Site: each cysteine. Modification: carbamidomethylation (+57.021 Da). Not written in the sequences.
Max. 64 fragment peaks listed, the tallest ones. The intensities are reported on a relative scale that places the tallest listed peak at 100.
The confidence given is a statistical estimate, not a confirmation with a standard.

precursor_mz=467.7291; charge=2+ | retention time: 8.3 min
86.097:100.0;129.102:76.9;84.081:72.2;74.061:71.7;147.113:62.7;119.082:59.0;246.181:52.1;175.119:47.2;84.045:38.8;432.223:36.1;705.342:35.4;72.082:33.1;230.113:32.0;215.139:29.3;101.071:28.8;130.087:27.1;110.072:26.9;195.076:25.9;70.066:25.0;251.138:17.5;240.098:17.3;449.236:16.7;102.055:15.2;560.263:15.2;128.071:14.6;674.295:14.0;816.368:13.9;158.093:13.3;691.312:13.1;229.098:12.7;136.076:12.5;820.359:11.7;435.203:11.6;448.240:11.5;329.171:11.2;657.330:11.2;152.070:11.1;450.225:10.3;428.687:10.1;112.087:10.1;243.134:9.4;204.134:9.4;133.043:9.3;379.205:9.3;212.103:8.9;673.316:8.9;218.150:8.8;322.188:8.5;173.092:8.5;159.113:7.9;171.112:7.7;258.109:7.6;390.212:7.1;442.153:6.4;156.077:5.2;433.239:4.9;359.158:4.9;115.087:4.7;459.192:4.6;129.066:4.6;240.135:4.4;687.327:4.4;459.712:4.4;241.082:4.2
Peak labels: 147.113 y1 +K, 246.181 y2 +V, 448.240 y4 +SD, 705.342 y6 +EQ, 230.113 b2 +TQ, 359.158 b3 +E, 129.102 y1-H2O, 130.087 y1-NH3, 687.327 y6-H2O, 816.368 y7-NH3, 212.103 b2-H2O, 74.061 a1, 72.082 imm(V), 84.045 imm(E-H2O), 84.081 imm(K-NH3), 101.071 imm(Q), 102.055 imm(E)
Assignment: TQEQSDVK, probability 99%
Mods: none
Chemical formula: C37H63N11O17
Precursor mass error: +3.5 ppm
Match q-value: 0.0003
Protein match: Zinc transporter ZIP10 (SLC39A10, Q9ULF5)
Location: 220-227
Taxon: Homo sapiens
Precursor neutral mass: 933.444 Da

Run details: Derived from Homo sapiens. Ultracentrifugation and iodixanol gradient isolation, RIPA lysis, SDS-PAGE gel run-in, in-gel trypsin digestion, C18 nanoLC 180 min gradient, Q Exactive Plus data-dependent MS/MS. Cleavage enzyme: trypsin. Which instrument and fragmentation? Q Exactive Plus and HCD.